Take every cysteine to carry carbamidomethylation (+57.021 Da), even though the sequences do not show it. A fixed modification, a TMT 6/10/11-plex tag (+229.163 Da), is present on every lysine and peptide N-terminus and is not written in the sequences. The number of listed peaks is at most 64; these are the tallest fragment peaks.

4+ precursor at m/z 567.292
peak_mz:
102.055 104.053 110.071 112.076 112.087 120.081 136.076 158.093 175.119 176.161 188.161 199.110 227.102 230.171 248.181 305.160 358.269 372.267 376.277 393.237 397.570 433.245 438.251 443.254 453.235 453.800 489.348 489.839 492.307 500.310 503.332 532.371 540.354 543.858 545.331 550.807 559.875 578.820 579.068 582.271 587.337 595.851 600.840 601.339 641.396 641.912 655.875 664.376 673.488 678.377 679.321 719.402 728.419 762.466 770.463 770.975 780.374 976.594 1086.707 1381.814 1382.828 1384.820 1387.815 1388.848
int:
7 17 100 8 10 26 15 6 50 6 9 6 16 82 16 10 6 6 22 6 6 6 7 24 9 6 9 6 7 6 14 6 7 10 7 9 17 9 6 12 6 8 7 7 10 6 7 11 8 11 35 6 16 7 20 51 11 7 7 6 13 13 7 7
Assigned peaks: y1 +R (175.119), y3 +MF (453.235), y4 +E (582.271), y5 +P (679.321), y6 +T (780.374), b4 (719.402), b5++ +R (438.251), b9++ (678.377), y1-NH3 (158.093), y2-NH3 (305.160), b7-NH3++ (550.807), b8-H2O++ (600.840), b8-NH3++ (601.339), imm. E (102.055), imm. M (104.053), imm. H (110.071), imm. R-NH3 (112.087), imm. F (120.081), cleaved tag (230.171)
Proposed peptide: ARFDRLETHMTPEMFR
Estimated confidence: 99%
Also possible: none close
PTMs: only the fixed ones
Chemical formula: C96[13C]4H157N28[15N]O27S2
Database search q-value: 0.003
Protein match: ATP-dependent RNA helicase A (Dhx9, O70133)
Neutral mass: 2265.139 Da
Order taken from the database: A1-D4, L6-H9, M14-F15

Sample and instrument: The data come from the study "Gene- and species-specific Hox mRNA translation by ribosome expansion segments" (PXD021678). organism=Mus musculus. Recorded for this sample: strain: C3H/10T1/2; material: cell lysate; extract: 4xS1m aptamer RNA pulldown, RNase A eluate. The peptides result from digestion with trypsin. Data were collected with HCD fragmentation on LTQ Orbitrap Elite.